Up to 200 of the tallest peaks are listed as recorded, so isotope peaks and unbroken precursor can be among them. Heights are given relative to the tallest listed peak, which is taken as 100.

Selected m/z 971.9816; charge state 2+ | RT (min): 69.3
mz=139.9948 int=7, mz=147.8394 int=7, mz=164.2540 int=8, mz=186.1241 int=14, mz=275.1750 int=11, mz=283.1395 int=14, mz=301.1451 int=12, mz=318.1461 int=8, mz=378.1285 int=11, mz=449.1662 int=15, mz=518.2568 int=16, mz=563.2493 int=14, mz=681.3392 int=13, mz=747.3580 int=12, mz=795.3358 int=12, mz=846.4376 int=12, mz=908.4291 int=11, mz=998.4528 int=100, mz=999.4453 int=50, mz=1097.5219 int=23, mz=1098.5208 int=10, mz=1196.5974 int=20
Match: GKDFDAIVVPGYYNEAGK
Certainty: 0.90
Modified residues: none | Molecular formula: C89H131N21O28 | Calculated mass: 1941.9472 Da | Protein: Branched-chain amino acid ABC transporter, amino acid-binding protein (livJ, A0A0H2ZLW7) | Position in protein: 227-244 | Measured neutral mass: 1941.949 Da | Residues whose order the peaks leave open: G1-K2, F4-D5, A6-I7, P10-Y13, N14-E15, A16-K18
Fragment matches:
275.1750	y3
518.2568	y5
998.4528	y9
1097.5219	y10
1196.5974	y11
186.1241	b2
301.1451	b3
563.2493	b5
747.3580	b7
846.4376	b8
283.1395	b3-H2O
318.1461	internal PGY
378.1285	internal DFD
449.1662	internal DFDA
1098.5208	y10 isotope

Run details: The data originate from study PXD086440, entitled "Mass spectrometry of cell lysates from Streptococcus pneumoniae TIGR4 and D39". The study's record names Streptococcus pneumoniae TIGR4 and Streptococcus pneumoniae D39. Filtered lysates separated on Superdex 75 SEC; fractions 4-5 concentrated (10 kDa cutoff), run on 12% SDS-PAGE, Coomassie-stained bands excised and trypsin-digested; LC-MS/MS on Q Exactive HF. The sample: strain: TIGR4; genotype: wild type; material: cell lysate; extract: size-exclusion fractions 4-5, >10 kDa, SDS-PAGE band. Digested with trypsin. Acquisition instrument: Q Exactive HF.